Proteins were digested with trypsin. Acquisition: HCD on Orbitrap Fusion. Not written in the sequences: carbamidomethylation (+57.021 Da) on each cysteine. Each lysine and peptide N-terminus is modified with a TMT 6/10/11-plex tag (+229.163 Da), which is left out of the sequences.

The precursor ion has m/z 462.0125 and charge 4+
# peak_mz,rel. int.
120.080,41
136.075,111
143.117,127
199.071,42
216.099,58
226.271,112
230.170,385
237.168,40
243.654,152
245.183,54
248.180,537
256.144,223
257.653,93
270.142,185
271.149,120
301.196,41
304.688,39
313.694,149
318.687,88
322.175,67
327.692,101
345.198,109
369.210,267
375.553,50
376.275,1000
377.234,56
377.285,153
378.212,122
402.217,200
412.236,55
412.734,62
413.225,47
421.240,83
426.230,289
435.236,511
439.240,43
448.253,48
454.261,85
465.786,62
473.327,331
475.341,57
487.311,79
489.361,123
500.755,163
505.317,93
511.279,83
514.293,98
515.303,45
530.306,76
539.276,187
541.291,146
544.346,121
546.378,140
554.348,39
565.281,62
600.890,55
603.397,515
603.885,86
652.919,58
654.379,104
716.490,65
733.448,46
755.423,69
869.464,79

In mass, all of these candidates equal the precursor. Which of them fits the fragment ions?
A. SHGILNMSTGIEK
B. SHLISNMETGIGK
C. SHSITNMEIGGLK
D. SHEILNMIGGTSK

C

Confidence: firm, 99%
Peak assignments:
int(TN): 216.099
whole tag: 230.170
y2²⁺: 245.183
b3²⁺: 271.149
b4-H2O²⁺: 318.687
b4²⁺: 327.692
b5-H2O²⁺: 369.210
y1: 376.275
b5²⁺: 378.212
b6-H2O²⁺: 426.230
b6²⁺: 435.236
b2: 454.261
y2: 489.361
b7²⁺: 500.755
b3: 541.291
y3: 546.378
b8²⁺: 565.281
y4: 603.397
b4: 654.379
y5: 716.490
b5: 755.423
b6: 869.464